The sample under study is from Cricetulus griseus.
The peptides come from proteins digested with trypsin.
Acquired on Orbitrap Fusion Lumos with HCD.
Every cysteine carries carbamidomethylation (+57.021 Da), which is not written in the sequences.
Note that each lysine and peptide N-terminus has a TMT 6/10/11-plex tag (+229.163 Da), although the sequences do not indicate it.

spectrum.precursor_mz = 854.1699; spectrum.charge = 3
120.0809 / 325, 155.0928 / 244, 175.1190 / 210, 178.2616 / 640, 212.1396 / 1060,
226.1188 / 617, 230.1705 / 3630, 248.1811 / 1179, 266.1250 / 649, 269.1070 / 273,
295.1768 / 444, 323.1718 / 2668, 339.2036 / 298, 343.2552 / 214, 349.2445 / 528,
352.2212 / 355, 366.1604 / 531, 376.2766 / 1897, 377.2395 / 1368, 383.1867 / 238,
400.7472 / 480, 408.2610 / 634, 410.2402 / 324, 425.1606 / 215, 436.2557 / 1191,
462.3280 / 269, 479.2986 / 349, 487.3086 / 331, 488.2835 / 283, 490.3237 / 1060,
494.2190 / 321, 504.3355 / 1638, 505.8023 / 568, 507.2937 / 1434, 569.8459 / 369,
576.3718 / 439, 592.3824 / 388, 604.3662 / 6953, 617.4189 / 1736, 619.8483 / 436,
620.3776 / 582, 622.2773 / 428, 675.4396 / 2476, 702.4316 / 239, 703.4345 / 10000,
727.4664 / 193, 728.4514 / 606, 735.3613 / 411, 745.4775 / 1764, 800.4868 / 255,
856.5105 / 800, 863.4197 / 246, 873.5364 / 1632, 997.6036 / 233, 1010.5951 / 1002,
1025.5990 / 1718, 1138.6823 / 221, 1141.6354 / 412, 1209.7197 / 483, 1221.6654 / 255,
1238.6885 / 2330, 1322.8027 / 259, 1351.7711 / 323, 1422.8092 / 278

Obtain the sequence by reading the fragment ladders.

The neutral mass calculated from the precursor m/z 854.1699 and charge 3+ is 2559.488 Da.

y ladder as read from the C-terminus, with water plus a proton (19.018) as the base:
y1 376.2766: +357.2588 = K(+229.16)
y2 504.3355: +128.0589 = Q
y3 617.4189: +113.0834 = L/I
y4 745.4775: +128.0586 = Q
y5 873.5364: +128.0589 = Q
y6 1010.5951: +137.0587 = H
y7 1141.6354: +131.0403 = M
y8 1238.6885: +97.0531 = P
y9 1351.7711: +113.0826 = L/I
y10 1422.8092: +71.0381 = A
Subtract the last y ion from the whole peptide (MH+): 1137.69 = a gap (residues unknown)

Starting from a proton (1.007), the b series reads from the N-terminus:
b1 377.2395: +376.2322 = F with the terminal +229.16
b2 490.3237: +113.0842 = L/I
b3 604.3662: +114.0425 = N
b4 703.4345: +99.0683 = V
b5 800.4868: +97.0523 = P
b7 1025.5990: +225.1122 = possibly P + Q
b8 1138.6823: +113.0833 = L/I
b9 1209.7197: +71.0374 = A
b10 1322.8027: +113.0830 = L/I

Putting the steps together: FLNVP[gap 225.1122]LALPMHQQLQK. This is not a full sequence. Read L as L or I.

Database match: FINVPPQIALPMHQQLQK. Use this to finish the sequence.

The gap of 225.1122 is PQ, calculated 225.111.
Total: 2559.477 Da calculated, 2559.488 Da from the precursor.

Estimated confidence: secure, 99%
Marked peaks:
  703.4345 b4
  604.3662 b3
  230.1705 intact tag
  323.1718 int. PPQ
  675.4396 a4
  1238.6885 y8
  376.2766 y1
  745.4775 y4
  617.4189 y3
  1025.5990 b7
  504.3355 y2
  873.5364 y5
  507.2937 int. PPQIA
  377.2395 b1
  436.2557 int. PPQI
  490.3237 b2
  1010.5951 y6
  856.5105 y5-NH3
  266.1250 int. HQ
  226.1188 int. PQ
  728.4514 y4-NH3
  620.3776 int. PPQIAL
  505.8023 y6(2+)
  366.1604 int. PMH
  349.2445 a1
  1209.7197 b9
  576.3718 a3
  619.8483 y8(2+)
  622.2773 int. PMHQQ
  1141.6354 y7
  735.3613 int. PMHQQL
  487.3086 y2-NH3
  120.0809 imm F
  410.2402 int. PQIA
  1351.7711 y9
  494.2190 int. PMHQ
  339.2036 int. PQI
  1422.8092 y10
  269.1070 int. MH
  462.3280 a2
  1322.8027 b10
  800.4868 b5
  1221.6654 y8-NH3
  997.6036 a7
  1138.6823 b8
  727.4664 y4-H2O